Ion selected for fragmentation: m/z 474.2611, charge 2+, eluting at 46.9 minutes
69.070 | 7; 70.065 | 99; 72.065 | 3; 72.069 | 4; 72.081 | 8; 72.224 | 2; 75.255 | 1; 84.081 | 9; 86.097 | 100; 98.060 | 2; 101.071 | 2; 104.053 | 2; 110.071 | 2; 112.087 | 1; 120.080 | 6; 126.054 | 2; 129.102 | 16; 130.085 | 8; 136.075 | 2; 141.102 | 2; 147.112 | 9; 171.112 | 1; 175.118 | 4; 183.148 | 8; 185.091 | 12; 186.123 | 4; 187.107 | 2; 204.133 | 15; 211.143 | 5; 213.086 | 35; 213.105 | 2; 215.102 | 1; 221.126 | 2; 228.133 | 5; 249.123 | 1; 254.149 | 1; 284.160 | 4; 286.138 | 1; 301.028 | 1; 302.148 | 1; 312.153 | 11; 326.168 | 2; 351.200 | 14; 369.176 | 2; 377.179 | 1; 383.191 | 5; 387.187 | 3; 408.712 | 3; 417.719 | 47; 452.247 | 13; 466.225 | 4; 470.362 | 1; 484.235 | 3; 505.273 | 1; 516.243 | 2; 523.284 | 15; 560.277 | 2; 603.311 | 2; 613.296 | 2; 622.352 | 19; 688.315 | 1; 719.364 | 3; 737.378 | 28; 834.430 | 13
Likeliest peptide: IPDVATFGK (prob. 99%)
Molecular formula: C44H70N10O13
Calculated mass: 946.5124 Da
Explained intensity: 89%
Bonds covered: 8 of 8
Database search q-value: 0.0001
Protein match: Helix-turn-helix domain protein (NITMOv2_2937, A0A0K2GFG3)
Protein positions: 44-52
Taxon: Nitrospira moscoviensis
Measured neutral mass: 946.508 Da
Peaks accounted for:
- y1, 147.112
- y2, 204.133
- y3, 351.200
- y4, 452.247
- y5, 523.284
- y6, 622.352
- y7, 737.378
- y8, 834.430
- y8(2+), 417.719
- b2, 211.143
- b3, 326.168
- y1-18, 129.102
- y1-17, 130.085
- y2-18, 186.123
- y2-17, 187.107
- y5-18, 505.273
- y7-18, 719.364
- y8-18(2+), 408.712
- a2, 183.148
- internal VA, 171.112
- internal PD-28, 185.091
- internal PD, 213.086
- internal DV, 215.102
- internal TF-28, 221.126
- internal TF, 249.123
- internal DVA, 286.138
- internal PDV, 312.153
- internal ATFG, 377.179
- internal PDVA, 383.191
- internal DVAT, 387.187
- internal PDVAT, 484.235
- immonium P, 70.065
- immonium V, 72.081
- immonium K-17, 84.081
- immonium L/I, 86.097
- immonium F, 120.080

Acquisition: The sample was taken from Nitrospira moscoviensis. Sample details: run type: fraction series; strain: M-1; genome: NZ_CP011801.1; material: cells; medium: NOB mineral salts medium with nitrite; setting: membrane bioreactor, steady state; extract: soluble protein fraction, high pH reversed-phase fractionated; fraction: high pH fraction 4. Peptides were produced with trypsin as the protease. The data come from Q Exactive.